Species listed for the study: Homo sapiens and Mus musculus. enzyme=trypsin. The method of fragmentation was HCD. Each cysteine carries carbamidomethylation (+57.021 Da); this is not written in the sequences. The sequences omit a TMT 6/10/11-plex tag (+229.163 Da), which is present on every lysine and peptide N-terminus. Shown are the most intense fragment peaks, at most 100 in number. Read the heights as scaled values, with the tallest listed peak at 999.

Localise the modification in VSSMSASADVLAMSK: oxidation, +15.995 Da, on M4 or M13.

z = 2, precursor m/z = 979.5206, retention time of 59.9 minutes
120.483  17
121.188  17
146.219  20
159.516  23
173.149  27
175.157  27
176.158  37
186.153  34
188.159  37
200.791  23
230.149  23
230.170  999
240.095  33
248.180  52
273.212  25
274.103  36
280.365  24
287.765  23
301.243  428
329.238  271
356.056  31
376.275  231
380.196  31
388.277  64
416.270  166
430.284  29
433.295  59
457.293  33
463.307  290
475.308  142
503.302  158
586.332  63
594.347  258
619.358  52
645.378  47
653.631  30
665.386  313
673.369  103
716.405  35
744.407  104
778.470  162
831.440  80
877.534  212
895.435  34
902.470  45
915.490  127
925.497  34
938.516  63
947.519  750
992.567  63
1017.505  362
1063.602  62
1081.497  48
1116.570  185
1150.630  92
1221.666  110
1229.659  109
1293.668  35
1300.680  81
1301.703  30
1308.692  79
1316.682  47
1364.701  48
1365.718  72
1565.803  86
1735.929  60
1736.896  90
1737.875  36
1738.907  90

ion(s): y(3) at 594.347, y(4) at 665.386 and y(6) at 877.534 | fits: M4 | does not fit: M13. The residue carrying it is M4: VSSM[Oxidation]SASADVLAMSK.

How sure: secure, 99%
Matched peaks: 376.275 (y(1) +K), 463.307 (y(2) +S), 594.347 (y(3) +M), 665.386 (y(4) +A), 778.470 (y(5) +L), 877.534 (y(6) +V), 992.567 (y(7) +D), 1063.602 (y(8) +A), 1150.630 (y(9) +S), 1221.666 (y(10) +A), 1308.692 (y(11) +S), 329.238 (b(1) +V), 416.270 (b(2) +S), 503.302 (b(3) +S), 895.435 (b(7)), 1081.497 (b(9) +AD), 1293.668 (b(11) +VL), 1364.701 (b(12) +A), 1565.803 (y(14)-CH4SO), 673.369 (b(5)-CH4SO), 744.407 (b(6)-CH4SO), 831.440 (b(7)-CH4SO), 1017.505 (b(9)-CH4SO), 1116.570 (b(10)-CH4SO), 1229.659 (b(11)-CH4SO), 301.243 (a(1)), 388.277 (a(2)), 475.308 (a(3)), 947.519 (precursor-CH4SO²⁺), 274.103 (int SAD), 230.170 (tag ion)